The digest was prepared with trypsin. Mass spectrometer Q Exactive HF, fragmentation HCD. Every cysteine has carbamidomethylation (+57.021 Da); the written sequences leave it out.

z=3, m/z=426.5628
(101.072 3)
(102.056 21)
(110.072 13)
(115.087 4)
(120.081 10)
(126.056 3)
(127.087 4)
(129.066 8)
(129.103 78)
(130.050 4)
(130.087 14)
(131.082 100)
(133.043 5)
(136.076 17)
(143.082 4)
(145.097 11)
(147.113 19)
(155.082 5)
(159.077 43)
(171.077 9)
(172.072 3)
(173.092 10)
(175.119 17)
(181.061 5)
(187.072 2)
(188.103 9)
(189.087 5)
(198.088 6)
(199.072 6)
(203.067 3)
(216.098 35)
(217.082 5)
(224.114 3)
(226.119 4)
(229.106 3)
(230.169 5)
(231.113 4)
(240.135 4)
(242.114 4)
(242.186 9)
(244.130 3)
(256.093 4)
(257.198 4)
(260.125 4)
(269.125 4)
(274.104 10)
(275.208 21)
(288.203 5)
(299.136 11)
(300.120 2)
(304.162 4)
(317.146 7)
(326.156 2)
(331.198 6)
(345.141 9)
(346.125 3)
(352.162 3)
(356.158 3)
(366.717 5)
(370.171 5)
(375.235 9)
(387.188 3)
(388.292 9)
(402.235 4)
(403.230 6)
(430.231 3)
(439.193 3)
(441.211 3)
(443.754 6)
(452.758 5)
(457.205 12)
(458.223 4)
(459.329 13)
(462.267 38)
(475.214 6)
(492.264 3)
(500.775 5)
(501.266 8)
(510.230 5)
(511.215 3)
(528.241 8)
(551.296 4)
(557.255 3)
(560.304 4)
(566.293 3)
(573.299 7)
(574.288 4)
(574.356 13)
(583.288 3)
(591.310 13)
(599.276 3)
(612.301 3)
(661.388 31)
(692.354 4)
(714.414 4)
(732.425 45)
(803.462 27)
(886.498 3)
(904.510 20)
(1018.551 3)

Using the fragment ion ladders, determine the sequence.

The precursor m/z of 426.5628 at charge 3+ translates to a neutral mass of 1276.667 Da.

The y series goes from the C-terminus, and its starting value is water plus a proton (19.018):
y1 147.113: +128.095 = K
y2 275.208: +128.095 = K
y3 388.292: +113.084 = L/I
y4 459.329: +71.037 = A
y5 574.356: +115.027 = D
y6 661.388: +87.032 = S
y7 732.425: +71.037 = A
y8 803.462: +71.037 = A
y9 904.510: +101.048 = T
y10 1018.551: +114.041 = N
Last y -> MH+ (whole peptide): 259.12 = a mass that would fit K + M

b-ion ladder, read starting at the N-terminus, from a single proton (1.007):
b2 159.077: +158.070 = a mass that would fit A + S, or G + T
b3 260.125: +101.048 = T
b5 475.214: +215.089 = a mass that would fit N + T, or Q + S

From these steps alone: (158.070 Da)TNTAASDALKK. Read L as L or I.

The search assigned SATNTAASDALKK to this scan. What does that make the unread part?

Gap 158.070 -> SA (158.069)
Peptide mass: 1276.662 Da (calculated).

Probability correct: 99%
Matched peaks:
115.087: AA-CO internal
129.103: y1-H2O+
130.087: y1-NH3+
131.082: a2+
143.082: AA internal
145.097: AT-CO internal
147.113: y1+
155.082: AT-H2O internal
159.077: b2+
173.092: AT internal
187.072: DA internal
188.103: TN-CO internal
198.088: TN-H2O internal
203.067: SD internal
216.098: TN internal
226.119: TAA-H2O internal
230.169: y4++
242.114: b3-H2O+
242.186: LK internal
244.130: TAA internal
256.093: ASD-H2O internal
257.198: y2-H2O+
260.125: b3+
274.104: ASD internal
275.208: y2+
299.136: TNT-H2O internal
317.146: TNT internal
331.198: y6++
345.141: AASD internal
356.158: b4-H2O+
366.717: y7++
387.188: SDAL internal
388.292: y3+
402.235: y8++
443.754: y9-H2O++
452.758: y9++
457.205: b5-H2O+
459.329: y4+
475.214: b5+
500.775: y10-H2O++
501.266: y10-NH3++
528.241: b6-H2O+
551.296: y11-H2O++
560.304: y11++
574.356: y5+
599.276: b7-H2O+
661.388: y6+
714.414: y7-H2O+
732.425: y7+
803.462: y8+
886.498: y9-H2O+
904.510: y9+
1018.551: y10+